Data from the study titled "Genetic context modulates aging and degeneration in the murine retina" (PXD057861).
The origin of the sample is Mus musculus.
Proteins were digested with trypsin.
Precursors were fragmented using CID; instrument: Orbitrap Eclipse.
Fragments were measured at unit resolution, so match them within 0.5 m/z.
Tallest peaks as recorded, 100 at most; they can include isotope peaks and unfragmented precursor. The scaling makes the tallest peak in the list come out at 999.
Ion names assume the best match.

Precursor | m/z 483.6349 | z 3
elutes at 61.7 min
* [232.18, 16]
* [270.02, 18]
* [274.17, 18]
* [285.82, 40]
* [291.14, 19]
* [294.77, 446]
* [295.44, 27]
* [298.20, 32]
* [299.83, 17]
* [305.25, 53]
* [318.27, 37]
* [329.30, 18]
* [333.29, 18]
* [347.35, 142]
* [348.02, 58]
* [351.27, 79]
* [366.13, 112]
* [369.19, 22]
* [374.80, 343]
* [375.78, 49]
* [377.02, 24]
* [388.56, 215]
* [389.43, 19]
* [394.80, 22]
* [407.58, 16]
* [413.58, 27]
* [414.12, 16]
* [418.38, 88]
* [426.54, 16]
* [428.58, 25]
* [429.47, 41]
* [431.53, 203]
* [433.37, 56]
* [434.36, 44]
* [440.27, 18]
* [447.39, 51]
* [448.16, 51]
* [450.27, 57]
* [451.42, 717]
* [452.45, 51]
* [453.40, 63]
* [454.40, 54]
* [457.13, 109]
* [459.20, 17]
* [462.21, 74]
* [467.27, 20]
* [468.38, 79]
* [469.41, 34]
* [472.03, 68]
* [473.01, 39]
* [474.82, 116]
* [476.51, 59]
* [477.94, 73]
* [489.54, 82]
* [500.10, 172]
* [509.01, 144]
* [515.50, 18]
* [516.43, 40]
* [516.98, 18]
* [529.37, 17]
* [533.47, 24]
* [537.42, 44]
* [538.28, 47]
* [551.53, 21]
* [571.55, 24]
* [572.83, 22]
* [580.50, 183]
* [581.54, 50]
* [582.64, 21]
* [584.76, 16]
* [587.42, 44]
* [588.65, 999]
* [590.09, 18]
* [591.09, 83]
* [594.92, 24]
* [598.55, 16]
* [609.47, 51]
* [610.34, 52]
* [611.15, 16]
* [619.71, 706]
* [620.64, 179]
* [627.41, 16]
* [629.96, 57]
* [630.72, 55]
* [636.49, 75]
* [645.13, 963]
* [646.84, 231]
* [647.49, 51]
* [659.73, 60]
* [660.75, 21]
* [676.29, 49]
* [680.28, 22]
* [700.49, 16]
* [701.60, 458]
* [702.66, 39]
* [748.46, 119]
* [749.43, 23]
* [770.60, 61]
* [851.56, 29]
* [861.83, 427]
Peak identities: y2++ or b3++ 294.77; y3++ 374.80; b1+ 418.38; y4++ or b5++ 431.53; y1+ 451.42; y1+ 13C 452.45; b2+ 489.54; b6++ 500.10; y2+ or b3+ 588.65; b4+ 701.60; b4+ 13C 702.66; y3+ 748.46; y3+ 13C 749.43; b5+ or y4+ 861.83
Proposed peptide: [TMTpro]-IAVLC[Carbamidomethyl]HK[TMTpro] (secure, 98%)
Modified residues: a TMTpro tag on the N-terminus, carbamidomethylation on C5 and a TMTpro tag on K7
Molecular formula: C53[13C]14H115N13[15N]4O15S
Theoretical neutral mass: 1447.8830 Da
Explained intensity: 42%
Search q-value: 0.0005
Cleavage: one end was not made by the enzyme
Order taken from the database: V3-L4, C5-H6